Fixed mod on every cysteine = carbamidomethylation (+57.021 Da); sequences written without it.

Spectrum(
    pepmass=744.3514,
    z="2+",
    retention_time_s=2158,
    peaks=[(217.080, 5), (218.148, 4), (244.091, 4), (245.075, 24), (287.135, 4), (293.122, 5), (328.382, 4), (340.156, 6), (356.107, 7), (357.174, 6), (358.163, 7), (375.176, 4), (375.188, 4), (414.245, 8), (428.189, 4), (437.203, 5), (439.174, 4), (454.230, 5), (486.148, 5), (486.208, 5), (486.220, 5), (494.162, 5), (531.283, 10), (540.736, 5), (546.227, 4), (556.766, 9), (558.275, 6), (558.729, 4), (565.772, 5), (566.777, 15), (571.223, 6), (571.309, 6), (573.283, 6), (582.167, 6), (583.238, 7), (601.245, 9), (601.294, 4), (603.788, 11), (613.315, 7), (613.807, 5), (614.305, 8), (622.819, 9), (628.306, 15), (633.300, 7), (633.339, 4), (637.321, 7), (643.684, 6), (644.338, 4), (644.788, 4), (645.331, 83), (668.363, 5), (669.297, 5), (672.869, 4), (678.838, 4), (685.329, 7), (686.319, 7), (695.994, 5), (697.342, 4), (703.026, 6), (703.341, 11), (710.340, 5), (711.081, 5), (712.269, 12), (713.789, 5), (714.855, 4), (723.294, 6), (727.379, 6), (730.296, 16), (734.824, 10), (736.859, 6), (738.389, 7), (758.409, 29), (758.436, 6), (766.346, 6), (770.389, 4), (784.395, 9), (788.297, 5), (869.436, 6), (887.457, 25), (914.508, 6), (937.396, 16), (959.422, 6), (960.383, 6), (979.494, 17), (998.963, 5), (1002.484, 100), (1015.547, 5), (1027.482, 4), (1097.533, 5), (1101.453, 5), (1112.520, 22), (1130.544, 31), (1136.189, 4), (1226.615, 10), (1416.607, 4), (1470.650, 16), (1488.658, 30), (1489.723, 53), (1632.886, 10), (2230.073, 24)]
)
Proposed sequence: DELQDEINNQAAK (99%)
Modifications: none; Elemental formula: C60H98N18O26; Calculated mass: 1486.6900 Da; Precursor mass error: -1.2 ppm; Share of listed intensity explained: 46%; Bond coverage: 8 of 12; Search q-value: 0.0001
Ion assignments: 217.080 [a(2)]; 218.148 [y(2)]; 244.091 [int QD]; 245.075 [b(2)]; 340.156 [b(3)-H2O]; 357.174 [int LQD]; 358.163 [b(3)]; 428.189 [int NNQA]; 486.220 [b(4)]; 531.283 [y(5)]; 556.766 [y(10)-H2O^2+]; 565.772 [y(10)^2+]; 583.238 [b(5)-H2O]; 601.245 [b(5)]; 613.315 [y(11)-H2O^2+]; 613.807 [y(11)-NH3^2+]; 628.306 [y(6)-NH3]; 645.331 [y(6)]; 712.269 [b(6)-H2O]; 730.296 [b(6)]; 758.409 [y(7)]; 869.436 [y(8)-H2O]; 887.457 [y(8)]; 1002.484 [y(9)]; 1112.520 [y(10)-H2O]; 1130.544 [y(10)]; 1226.615 [y(11)-NH3]

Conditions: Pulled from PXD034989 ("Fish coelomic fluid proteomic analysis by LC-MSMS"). Whole fluids stacked on NuPAGE gel and in-gel trypsin digested; HPLC fractions digested in solution. nanoLC on Aurora C18 column with 120 min (fluids) or 40 min (fractions) gradient, timsTOF Pro PASEF DDA. Protein cleavage by trypsin. Measurements were performed with timsTOF Pro as the instrument.